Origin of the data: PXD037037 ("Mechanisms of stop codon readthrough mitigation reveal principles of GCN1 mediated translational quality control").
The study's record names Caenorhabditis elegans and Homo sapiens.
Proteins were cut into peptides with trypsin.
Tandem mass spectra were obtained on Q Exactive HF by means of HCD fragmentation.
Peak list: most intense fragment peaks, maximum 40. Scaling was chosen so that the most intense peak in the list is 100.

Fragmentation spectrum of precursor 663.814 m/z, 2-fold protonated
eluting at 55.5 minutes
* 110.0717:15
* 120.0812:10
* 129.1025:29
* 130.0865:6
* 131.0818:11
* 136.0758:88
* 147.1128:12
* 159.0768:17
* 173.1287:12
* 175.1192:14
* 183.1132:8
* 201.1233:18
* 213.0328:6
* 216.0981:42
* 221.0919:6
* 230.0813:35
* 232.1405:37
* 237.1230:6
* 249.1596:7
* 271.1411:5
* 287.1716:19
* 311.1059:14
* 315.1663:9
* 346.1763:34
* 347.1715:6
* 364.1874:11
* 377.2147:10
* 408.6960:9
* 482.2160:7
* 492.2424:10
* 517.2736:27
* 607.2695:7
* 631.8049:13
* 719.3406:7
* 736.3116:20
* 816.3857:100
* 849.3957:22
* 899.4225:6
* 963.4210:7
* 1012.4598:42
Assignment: SAGVYIEDDTTR, 99%
Molecular formula: C55H87N15O23
Calculated monoisotopic mass: 1325.6099 Da
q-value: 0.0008
Organism: Caenorhabditis elegans
Specificity: one end was not made by the enzyme
Order not fixed by the main ion series: S1-A2
Fragment ions: {"131.08": "a2", "136.08": "immonium Y", "159.08": "b2", "175.12": "y1", "216.10": "b3", "287.17": "a4", "315.17": "b4", "377.21": "y3", "492.24": "y4", "607.27": "y5", "736.31": "y6", "849.40": "y7", "1012.46": "y8"}